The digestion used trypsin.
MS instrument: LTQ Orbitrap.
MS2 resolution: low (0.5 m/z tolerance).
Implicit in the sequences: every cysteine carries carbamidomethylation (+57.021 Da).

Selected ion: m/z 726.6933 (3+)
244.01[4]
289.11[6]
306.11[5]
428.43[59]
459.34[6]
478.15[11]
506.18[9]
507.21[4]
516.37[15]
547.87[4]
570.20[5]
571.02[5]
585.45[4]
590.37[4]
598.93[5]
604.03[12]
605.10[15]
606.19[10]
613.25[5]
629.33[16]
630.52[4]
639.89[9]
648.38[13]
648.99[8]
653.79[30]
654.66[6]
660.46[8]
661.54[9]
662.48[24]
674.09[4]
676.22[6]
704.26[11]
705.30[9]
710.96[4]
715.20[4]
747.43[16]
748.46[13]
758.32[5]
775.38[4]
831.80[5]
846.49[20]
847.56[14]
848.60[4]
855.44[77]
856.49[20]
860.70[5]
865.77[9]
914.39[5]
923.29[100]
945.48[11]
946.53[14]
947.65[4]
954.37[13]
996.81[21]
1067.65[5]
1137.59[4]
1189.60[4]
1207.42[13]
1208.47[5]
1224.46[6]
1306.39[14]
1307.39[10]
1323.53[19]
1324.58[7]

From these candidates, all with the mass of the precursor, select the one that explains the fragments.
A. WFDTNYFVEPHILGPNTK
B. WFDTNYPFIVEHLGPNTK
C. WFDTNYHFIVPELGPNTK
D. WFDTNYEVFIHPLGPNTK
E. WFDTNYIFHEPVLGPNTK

C fits best. Matching the b and y ions to the spectrum gives 11 for A, 11 for B, 21 for C, 11 for D and 15 for E.

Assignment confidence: 99%
Labelled peaks: 306.11 is a2 | 428.43 is y8(2+) | 459.34 is y4 | 478.15 is y9(2+) | 516.37 is y5 | 598.93 is y11-H2O(2+) | 604.03 is b9-H2O(2+) | 629.33 is y6 | 630.52 is y6 iso1 | 653.79 is b10-NH3(2+) or b10-H2O(2+) | 662.48 is b10(2+) | 676.22 is y12(2+) | 710.96 is b11(2+) | 758.32 is y7 | 775.38 is b12(2+) | 831.80 is b13(2+) | 855.44 is y8 | 856.49 is y8 iso1 | 860.70 is b14(2+) | 865.77 is y15(2+) | 923.29 is y16(2+) | 954.37 is y9 | 996.81 is y17(2+) | 1067.65 is y10 | 1224.46 is b9 | 1323.53 is b10 | 1324.58 is b10 iso1